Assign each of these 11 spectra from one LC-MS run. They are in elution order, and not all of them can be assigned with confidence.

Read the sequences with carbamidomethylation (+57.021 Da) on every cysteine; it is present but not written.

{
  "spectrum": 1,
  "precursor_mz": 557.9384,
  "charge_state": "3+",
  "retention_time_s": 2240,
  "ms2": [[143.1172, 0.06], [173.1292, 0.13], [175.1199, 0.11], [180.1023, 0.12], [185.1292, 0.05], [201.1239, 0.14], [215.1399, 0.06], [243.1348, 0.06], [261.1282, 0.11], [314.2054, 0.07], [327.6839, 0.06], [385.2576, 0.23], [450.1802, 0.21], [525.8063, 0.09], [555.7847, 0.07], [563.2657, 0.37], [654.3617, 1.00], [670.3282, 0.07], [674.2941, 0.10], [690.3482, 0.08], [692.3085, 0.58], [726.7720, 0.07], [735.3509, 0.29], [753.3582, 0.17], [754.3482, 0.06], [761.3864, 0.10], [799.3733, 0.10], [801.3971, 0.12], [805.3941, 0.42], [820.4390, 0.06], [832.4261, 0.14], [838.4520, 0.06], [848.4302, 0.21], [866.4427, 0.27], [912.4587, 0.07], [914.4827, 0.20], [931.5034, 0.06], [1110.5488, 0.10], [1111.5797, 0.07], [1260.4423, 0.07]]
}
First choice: VADFEPTIESAAEHR - strong
Mods: none
Theoretical neutral mass: 1670.7900 Da
Precursor mass error: +2.0 ppm
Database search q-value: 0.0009
Species: Staphylococcus aureus
Residues the ladder does not order: V1-E5, P6-T7, S10-H14
Peak labels:
175.1199 → y1
670.3282 → y6
799.3733 → y7
912.4587 → y8
1110.5488 → y10
555.7847 → y10²⁺
143.1172 → a2

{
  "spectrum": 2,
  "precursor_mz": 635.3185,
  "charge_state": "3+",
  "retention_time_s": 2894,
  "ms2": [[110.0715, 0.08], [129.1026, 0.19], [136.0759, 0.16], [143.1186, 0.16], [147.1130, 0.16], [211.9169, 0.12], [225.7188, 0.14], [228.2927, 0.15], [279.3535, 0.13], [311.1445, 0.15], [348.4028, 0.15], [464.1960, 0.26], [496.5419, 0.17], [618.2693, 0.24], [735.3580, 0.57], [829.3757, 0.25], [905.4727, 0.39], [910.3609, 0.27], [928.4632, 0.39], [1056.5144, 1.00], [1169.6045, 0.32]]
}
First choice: YLGGHSDVVAGLVATSDDK - strong
Mods: none
Theoretical neutral mass: 1902.9323 Da
Precursor mass error: +0.7 ppm
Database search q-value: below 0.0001
Residues the ladder does not order: Y1-V8, V13-T15, S16-D18
Peak labels:
147.1130 → y1
464.1960 → y4
735.3580 → y7
905.4727 → y9
829.3757 → b8
928.4632 → b9
1056.5144 → b11
1169.6045 → b12
129.1026 → y1-H2O
618.2693 → y6-H2O
110.0715 → Imm-H
136.0759 → Imm-Y

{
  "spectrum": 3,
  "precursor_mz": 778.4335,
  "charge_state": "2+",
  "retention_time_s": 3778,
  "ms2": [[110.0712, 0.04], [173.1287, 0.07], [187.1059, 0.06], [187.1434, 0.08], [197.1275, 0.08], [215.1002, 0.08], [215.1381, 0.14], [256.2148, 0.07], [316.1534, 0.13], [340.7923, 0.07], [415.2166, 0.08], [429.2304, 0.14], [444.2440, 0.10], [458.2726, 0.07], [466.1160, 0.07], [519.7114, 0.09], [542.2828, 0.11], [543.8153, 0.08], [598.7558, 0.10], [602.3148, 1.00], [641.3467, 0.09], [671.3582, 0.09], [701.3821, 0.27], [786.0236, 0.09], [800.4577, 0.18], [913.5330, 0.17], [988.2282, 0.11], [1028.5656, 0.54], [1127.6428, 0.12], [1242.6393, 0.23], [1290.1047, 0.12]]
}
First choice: LTVDVDLVVPDKDK - very strong
Mods: none
Theoretical neutral mass: 1554.8505 Da
Precursor mass error: +1.3 ppm
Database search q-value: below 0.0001
Species: Staphylococcus aureus
Residues the ladder does not order: L1-T2, P10-K14
Peak labels:
602.3148 → y5
701.3821 → y6
800.4577 → y7
913.5330 → y8
1028.5656 → y9
1127.6428 → y10
1242.6393 → y11
671.3582 → y12²⁺
215.1381 → b2
429.2304 → b4
197.1275 → b2-H2O
187.1434 → a2
187.1059 → int(VD-CO)
215.1002 → int(VD)
415.2166 → int(TVDV)

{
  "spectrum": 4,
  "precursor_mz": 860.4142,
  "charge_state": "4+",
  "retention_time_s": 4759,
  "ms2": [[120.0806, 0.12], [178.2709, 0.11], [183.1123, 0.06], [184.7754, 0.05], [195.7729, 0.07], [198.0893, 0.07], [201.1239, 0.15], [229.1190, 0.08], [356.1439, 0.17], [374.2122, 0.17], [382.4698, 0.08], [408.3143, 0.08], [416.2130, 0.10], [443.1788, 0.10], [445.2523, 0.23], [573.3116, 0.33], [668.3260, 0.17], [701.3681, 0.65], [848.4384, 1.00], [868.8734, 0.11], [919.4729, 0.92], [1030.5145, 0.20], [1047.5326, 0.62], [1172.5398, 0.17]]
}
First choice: EVSPEELAQLTQQGGNHSAEQSAQAFQQAAQR - strong
Mods: none
Theoretical neutral mass: 3437.6196 Da
Precursor mass error: +2.4 ppm
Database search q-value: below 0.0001
Residues the ladder does not order: E1-V2, S3-A23, A30-R32
Peak labels:
374.2122 → y3
445.2523 → y4
573.3116 → y5
701.3681 → y6
848.4384 → y7
919.4729 → y8
1047.5326 → y9
229.1190 → b2
416.2130 → y7-NH3²⁺
1030.5145 → y9-NH3
201.1239 → a2
356.1439 → int(PEE)
443.1788 → int(SPEE)
668.3260 → int(PEELAQ)
120.0806 → Imm-F

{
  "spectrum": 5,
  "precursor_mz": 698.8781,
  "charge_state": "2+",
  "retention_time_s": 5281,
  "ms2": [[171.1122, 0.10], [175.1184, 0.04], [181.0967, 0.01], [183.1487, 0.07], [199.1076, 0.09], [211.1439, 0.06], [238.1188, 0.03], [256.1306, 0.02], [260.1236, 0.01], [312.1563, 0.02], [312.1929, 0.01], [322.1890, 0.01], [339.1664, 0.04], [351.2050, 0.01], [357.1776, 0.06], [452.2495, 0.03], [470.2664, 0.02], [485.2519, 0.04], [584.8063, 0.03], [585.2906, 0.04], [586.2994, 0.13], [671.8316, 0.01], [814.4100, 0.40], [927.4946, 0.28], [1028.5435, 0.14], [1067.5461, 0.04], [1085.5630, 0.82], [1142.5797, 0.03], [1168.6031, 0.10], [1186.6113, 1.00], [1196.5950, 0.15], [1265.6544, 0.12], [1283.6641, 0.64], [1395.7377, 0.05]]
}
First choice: IPTGTIDITYFR - very strong
Mods: none
Theoretical neutral mass: 1395.7398 Da
Precursor mass error: +1.3 ppm
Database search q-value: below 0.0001
Species: Staphylococcus aureus
Residues the ladder does not order: D7-I8
Peak labels:
175.1184 → y1
322.1890 → y2
485.2519 → y3
586.2994 → y4
814.4100 → y6
927.4946 → y7
1028.5435 → y8
1085.5630 → y9
1186.6113 → y10
1283.6641 → y11
211.1439 → b2
312.1929 → b3
470.2664 → b5
1067.5461 → y9-H2O
1168.6031 → y10-H2O
584.8063 → y10-H2O²⁺
585.2906 → y10-NH3²⁺
1265.6544 → y11-H2O
351.2050 → b4-H2O
452.2495 → b5-H2O
183.1487 → a2
171.1122 → int(PT-CO)
181.0967 → int(PT-H2O)
199.1076 → int(PT)
238.1188 → int(PTG-H2O)
256.1306 → int(PTG)
260.1236 → int(TGT)
357.1776 → int(PTGT)

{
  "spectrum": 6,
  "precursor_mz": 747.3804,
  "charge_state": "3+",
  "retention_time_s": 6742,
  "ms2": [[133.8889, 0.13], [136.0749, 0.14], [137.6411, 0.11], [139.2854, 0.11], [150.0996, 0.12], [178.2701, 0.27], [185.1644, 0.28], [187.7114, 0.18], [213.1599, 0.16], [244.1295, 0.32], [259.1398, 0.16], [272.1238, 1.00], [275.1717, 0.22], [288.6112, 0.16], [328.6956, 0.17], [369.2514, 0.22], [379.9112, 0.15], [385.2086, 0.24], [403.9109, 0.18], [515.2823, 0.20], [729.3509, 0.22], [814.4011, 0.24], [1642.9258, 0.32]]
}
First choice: DGVIVEGLADALM(ox)NHSDLVQK - strong
Mods: oxidation on M13
Theoretical neutral mass: 2239.1154 Da
Precursor mass error: +1.7 ppm
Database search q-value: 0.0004
Residues the ladder does not order: D1-V3, V5-E6, G7-L8, A9-V19, Q20-K21
Peak labels:
275.1717 → y2
729.3509 → y13²⁺
814.4011 → y15²⁺
272.1238 → b3
385.2086 → b4
244.1295 → a3
185.1644 → int(VI-CO)
213.1599 → int(VI)
369.2514 → int(GVIV)

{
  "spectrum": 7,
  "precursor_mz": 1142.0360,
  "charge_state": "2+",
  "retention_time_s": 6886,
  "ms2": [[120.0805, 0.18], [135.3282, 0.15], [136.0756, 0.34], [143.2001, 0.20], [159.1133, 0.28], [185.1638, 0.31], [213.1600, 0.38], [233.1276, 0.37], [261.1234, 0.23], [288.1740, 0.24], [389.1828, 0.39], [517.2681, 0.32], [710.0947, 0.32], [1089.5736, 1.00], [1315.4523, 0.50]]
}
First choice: VIYDFYDYDPYQLAANNAK - weak
Peak labels:
517.2681 → y5
1089.5736 → y10
213.1600 → b2
185.1638 → a2
233.1276 → int(PY-CO)
261.1234 → int(PY)
389.1828 → int(PYQ)
120.0805 → Imm-F
136.0756 → Imm-Y

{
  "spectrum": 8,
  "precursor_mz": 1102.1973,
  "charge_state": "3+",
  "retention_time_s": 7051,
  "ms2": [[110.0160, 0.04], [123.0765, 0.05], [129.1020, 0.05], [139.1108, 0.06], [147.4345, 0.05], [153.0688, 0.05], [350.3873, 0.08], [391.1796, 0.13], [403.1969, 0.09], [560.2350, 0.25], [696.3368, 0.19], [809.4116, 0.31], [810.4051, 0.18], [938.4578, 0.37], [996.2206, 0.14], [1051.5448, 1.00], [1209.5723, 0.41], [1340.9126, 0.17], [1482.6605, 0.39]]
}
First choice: (ac)-SHSDKVIEIPEGFEVIADSPSTDYAAIEDK - weak
Peak labels:
391.1796 → y3
1209.5723 → y11
1482.6605 → y14
696.3368 → b6
809.4116 → b7
938.4578 → b8
1051.5448 → b9
129.1020 → y1-H2O
560.2350 → int(PEGFE)

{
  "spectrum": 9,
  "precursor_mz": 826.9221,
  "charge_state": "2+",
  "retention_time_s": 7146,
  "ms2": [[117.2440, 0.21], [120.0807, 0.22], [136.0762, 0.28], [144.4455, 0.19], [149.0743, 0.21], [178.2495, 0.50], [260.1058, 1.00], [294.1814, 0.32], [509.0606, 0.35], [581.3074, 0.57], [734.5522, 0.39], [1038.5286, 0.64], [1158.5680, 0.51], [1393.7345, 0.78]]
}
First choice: MQIELTDAAVTWFK - strong
Mods: none
Theoretical neutral mass: 1651.8280 Da
Precursor mass error: +1.0 ppm
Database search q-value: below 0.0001
Species: Staphylococcus aureus
Residues the ladder does not order: M1-Q2, I3-L5, T6-V10, T11-W12, F13-K14
Peak labels:
294.1814 → y2
581.3074 → y4
1038.5286 → y9
1393.7345 → y12
260.1058 → b2
120.0807 → Imm-F

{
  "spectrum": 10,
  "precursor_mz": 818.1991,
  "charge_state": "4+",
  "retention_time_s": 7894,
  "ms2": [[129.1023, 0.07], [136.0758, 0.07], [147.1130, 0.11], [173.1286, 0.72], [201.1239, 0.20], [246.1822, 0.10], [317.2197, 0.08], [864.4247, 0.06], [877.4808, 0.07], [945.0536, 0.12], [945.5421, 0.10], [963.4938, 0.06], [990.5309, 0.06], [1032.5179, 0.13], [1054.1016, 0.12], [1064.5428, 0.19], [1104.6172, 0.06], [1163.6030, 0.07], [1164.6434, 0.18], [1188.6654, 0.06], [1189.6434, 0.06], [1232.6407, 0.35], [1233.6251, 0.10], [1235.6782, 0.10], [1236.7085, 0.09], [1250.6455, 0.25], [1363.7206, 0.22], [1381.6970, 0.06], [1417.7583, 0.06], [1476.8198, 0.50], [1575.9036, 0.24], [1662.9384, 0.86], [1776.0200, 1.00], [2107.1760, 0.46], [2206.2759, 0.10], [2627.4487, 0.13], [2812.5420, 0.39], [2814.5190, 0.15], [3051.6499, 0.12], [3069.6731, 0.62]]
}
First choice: TVGSLPSHDGLVSMLLSVLQAPVRNFAYAVK - very strong
Mods: none
Theoretical neutral mass: 3268.7642 Da
Precursor mass error: +0.9 ppm
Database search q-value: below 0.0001
Species: Staphylococcus aureus
Residues the ladder does not order: T1-V2, G3-L5, P6-D9, G10-L11, L19-Q20, P22-Y28
Peak labels:
147.1130 → y1
246.1822 → y2
317.2197 → y3
1164.6434 → y10
1235.6782 → y11
1476.8198 → y13
1575.9036 → y14
1662.9384 → y15
1776.0200 → y16
945.0536 → y17²⁺
2107.1760 → y19
1054.1016 → y19²⁺
2206.2759 → y20
1188.6654 → y22²⁺
2812.5420 → y26
3069.6731 → y29
201.1239 → b2
1064.5428 → b11
1163.6030 → b12
1250.6455 → b13
1381.6970 → b14
129.1023 → y1-H2O
3051.6499 → y29-H2O
1232.6407 → b13-H2O
173.1286 → a2
136.0758 → Imm-Y

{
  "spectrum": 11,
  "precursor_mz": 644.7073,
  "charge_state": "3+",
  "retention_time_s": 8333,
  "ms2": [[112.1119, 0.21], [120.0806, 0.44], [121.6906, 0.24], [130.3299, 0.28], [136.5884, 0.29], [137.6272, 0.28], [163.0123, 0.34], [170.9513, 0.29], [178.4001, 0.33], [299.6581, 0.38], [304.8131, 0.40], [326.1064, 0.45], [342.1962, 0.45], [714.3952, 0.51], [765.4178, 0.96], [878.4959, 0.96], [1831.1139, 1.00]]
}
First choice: ATSLLDIINLIELYNVK - weak
Peak labels:
765.4178 → y6
878.4959 → y7
714.3952 → b7

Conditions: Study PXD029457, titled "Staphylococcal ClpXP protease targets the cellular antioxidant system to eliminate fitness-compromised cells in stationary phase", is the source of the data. The sample under study is from Staphylococcus aureus. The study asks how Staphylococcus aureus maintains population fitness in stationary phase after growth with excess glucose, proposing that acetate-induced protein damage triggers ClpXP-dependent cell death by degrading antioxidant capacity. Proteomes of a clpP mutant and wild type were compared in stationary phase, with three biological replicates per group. Protein cleavage by trypsin. The experiment used Orbitrap Fusion Lumos as its mass spectrometer.